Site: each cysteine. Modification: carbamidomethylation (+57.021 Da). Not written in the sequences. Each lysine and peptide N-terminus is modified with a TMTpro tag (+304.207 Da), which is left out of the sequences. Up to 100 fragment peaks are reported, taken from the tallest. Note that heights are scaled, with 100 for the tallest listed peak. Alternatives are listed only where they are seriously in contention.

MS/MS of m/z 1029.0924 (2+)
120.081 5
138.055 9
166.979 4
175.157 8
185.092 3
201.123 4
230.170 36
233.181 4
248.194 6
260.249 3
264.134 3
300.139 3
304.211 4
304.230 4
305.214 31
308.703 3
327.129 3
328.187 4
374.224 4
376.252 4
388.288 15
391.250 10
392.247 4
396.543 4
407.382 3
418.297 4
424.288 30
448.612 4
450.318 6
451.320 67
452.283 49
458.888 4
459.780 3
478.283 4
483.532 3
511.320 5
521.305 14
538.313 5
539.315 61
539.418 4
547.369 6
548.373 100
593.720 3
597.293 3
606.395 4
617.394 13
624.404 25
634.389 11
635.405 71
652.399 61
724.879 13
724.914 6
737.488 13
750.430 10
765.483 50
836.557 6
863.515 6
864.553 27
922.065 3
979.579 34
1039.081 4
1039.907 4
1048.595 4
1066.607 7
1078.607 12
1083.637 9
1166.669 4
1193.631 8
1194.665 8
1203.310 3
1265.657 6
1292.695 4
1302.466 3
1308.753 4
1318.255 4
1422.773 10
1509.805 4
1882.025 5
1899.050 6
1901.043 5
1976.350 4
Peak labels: 120.081 = Imm-F, 185.092 = internal SP, 201.123 = internal SL, 305.214 = whole tag, 328.187 = internal LVD, 424.288 = a1, 451.320 = y1, 452.283 = b1, 511.320 = a2, 521.305 = b2-H2O, 539.315 = b2, 548.373 = y2, 617.394 = y3-H2O, 624.404 = a3, 634.389 = b3-H2O, 635.405 = y3, 652.399 = b3, 737.488 = a4, 750.430 = y4, 765.483 = b4, 836.557 = a5, 863.515 = y5, 864.553 = b5, 979.579 = b6, 1048.595 = b7-H2O, 1066.607 = b7, 1078.607 = y7, 1166.669 = a8, 1193.631 = y8, 1194.665 = b8, 1292.695 = y9, 1422.773 = b10, 1509.805 = b11
Proposed sequence: FSLLVDSQLDSPK 0.99
Mods: only the fixed ones
Elemental formula: C81[13C]14H155N17[15N]4O28
Error: +0.0 ppm
Backbone bonds with an ion: 12 of 12
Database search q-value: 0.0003
Protein: Contactin-associated protein 1 (Cntnap1, P97846)
Location: 1170-1182
Protein's organism: Rattus norvegicus
Neutral mass: 2056.170 Da
Order not fixed by the main ion series: none

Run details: The sample was taken from Rattus norvegicus. Conditions of this sample: material: whole brain. Protease used: trypsin. Instrument = Orbitrap Fusion; fragmentation = HCD.